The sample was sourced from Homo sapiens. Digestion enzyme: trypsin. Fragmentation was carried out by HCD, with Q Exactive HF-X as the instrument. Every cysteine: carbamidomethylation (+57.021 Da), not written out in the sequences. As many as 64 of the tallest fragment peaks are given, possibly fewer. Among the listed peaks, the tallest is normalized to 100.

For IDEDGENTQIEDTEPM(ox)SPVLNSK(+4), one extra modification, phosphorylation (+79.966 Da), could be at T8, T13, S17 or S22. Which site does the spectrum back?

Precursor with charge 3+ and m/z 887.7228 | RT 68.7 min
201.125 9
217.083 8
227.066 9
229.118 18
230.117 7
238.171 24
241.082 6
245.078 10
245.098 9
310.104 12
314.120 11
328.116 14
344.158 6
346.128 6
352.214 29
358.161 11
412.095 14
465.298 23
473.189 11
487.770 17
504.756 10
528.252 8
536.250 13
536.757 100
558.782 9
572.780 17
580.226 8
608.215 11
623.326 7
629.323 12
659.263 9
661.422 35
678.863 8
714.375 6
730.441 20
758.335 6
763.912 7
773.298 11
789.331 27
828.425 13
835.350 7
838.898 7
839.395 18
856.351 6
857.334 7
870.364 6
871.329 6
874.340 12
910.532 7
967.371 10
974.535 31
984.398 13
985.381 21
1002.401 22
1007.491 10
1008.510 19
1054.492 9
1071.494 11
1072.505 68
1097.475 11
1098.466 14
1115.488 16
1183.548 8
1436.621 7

y9²⁺ at 536.757, y7 at 828.425 and y9 at 1072.505 will fit S17 but will not fit T13. A fit to y2 at 238.171, y3 at 352.214 and y6 at 661.422 is obtained with S17 and not with S22. The site that agrees with y9²⁺ at 536.757, b9 at 1002.401 and y9 at 1072.505 is S17 and not T8. Position of the modification: S17. Written out: IDEDGENTQIEDTEPM(ox)S(ph)PVLNSK(+4).

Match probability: 0.99
Fragment annotation:
536.757 → y9²⁺
1072.505 → y9
661.422 → y6
974.535 → y9-H3PO4
352.214 → y3
238.171 → y2
465.298 → y4
1002.401 → b9
985.381 → b9-NH3
730.441 → y7-H3PO4
1008.510 → y9-CH4SO
229.118 → b2
487.770 → y9-H3PO4²⁺
1115.488 → b10
412.095 → int(PM(ox)S(ph))
1098.466 → b10-NH3
828.425 → y7
984.398 → b9-H2O
874.340 → b8
1097.475 → b10-H2O
358.161 → b3
608.215 → int(PM(ox)S(ph)PV)
473.189 → b4
773.298 → b7
504.756 → y9-CH4SO²⁺
245.078 → int(DE)
227.066 → int(DE-H2O)
201.125 → a2
1054.492 → y9-H2O
245.098 → int(PM(ox))
217.083 → int(DT)
1183.548 → y10-H2O
344.158 → int(NTQ)